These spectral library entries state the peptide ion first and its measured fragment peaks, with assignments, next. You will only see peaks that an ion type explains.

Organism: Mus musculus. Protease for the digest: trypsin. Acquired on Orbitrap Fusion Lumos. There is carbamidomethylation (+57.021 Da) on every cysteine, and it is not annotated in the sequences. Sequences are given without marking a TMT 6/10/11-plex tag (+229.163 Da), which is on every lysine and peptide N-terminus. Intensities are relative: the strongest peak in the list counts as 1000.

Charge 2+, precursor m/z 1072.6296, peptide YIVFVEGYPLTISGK
120.081[126] (immonium F)
136.076[129] (immonium Y)
183.149[88] (int. PL-CO)
211.144[80] (int. PL)
230.171[1000] (cleaved tag)
247.144[84] (int. VF)
294.183[78] (int. PLT-H2O)
312.193[87] (int. PLT)
365.240[334] (a1)
376.276[133] (y1)
393.234[725] (b1)
433.297[88] (y2)
478.323[205] (a2)
506.318[751] (b2)
520.330[342] (y3)
605.387[528] (b3)
633.415[88] (y4)
734.462[115] (y5)
752.455[415] (b4)
944.597[212] (y7)
980.563[89] (b6)
1037.590[127] (b7)
1164.682[117] (y9)
Match confidence: 0.99

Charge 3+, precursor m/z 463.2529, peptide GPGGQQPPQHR
158.093[107] (y1-NH3)
175.119[627] (y1)
186.088[137] (int. GQ)
226.119[49] (int. QP)
230.171[395] (cleaved tag)
259.197[63] (a1)
269.149[87] (y4++)
287.192[542] (b1)
295.152[154] (y2-NH3)
312.179[151] (y2)
317.676[91] (y5++)
323.172[69] (int. QPP)
363.178[76] (int. PQH)
413.272[140] (a3)
423.211[65] (y3-NH3)
440.237[113] (y3)
441.267[1000] (b3)
460.231[77] (int. PPQH)
470.293[231] (a4)
498.288[855] (b4)
520.263[174] (y4-NH3)
537.290[799] (y4)
598.352[356] (a5)
617.316[129] (y5-NH3)
626.347[513] (b5)
634.343[849] (y5)
726.411[74] (a6)
745.376[87] (y6-NH3)
754.405[98] (b6)
Match confidence: 0.99

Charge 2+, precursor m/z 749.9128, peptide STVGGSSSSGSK
230.171[1000] (cleaved tag)
289.208[85] (a1)
317.203[312] (b1)
376.276[210] (y1)
390.257[110] (a2)
418.250[351] (b2)
463.309[155] (y2)
489.324[134] (a3)
517.318[100] (b3)
520.329[169] (y3)
574.341[99] (b4)
607.361[120] (y4)
631.362[143] (b5)
694.393[115] (y5)
718.394[66] (b6)
740.908[92] (precursor-H2O++)
781.425[159] (y6)
892.462[106] (b8)
979.484[74] (b9)
982.501[266] (y9)
1182.614[71] (y11)
Match confidence: 0.99

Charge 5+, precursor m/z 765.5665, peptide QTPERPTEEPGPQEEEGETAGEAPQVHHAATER
145.097[52] (int. TA-CO)
159.076[37] (int. EG-CO)
173.092[46] (int. TA)
175.119[108] (y1)
187.071[136] (int. EG)
213.087[55] (int. TE-H2O)
226.118[249] (int. PQ)
230.170[217] (cleaved tag)
231.098[43] (int. TE)
241.082[113] (int. EE-H2O)
258.108[104] (int. QE)
259.092[56] (int. EE)
325.187[57] (int. PQV)
355.161[60] (int. PQE)
358.229[82] (b1)
380.193[56] (int. PGPQ)
411.204[47] (y7++)
459.277[69] (b2)
476.246[99] (y4)
547.283[186] (y5)
573.294[389] (y10++)
584.812[166] (b8++)
608.813[135] (y11++)
640.327[46] (b9-H2O++)
649.333[588] (b9++)
684.343[334] (y6)
697.860[102] (b10++)
701.845[182] (y13++)
717.365[207] (b11-H2O++)
726.370[1000] (b11++)
737.363[104] (y14++)
774.897[60] (b12++)
787.887[69] (y15++)
821.402[390] (y7)
824.448[47] (b5-NH3)
829.921[42] (b13-H2O++)
838.926[338] (b13++)
880.923[36] (y17++)
894.934[45] (b14-NH3++)
903.447[276] (b14++)
920.470[156] (y8)
967.968[188] (b15++)
1032.489[72] (b16++)
1048.529[75] (y9)
1061.002[80] (b17++)
1128.555[36] (y10-NH3)
1145.581[380] (y10)
1216.616[88] (y11)
1297.656[81] (b9)
1402.684[43] (y13)
Match confidence: 0.99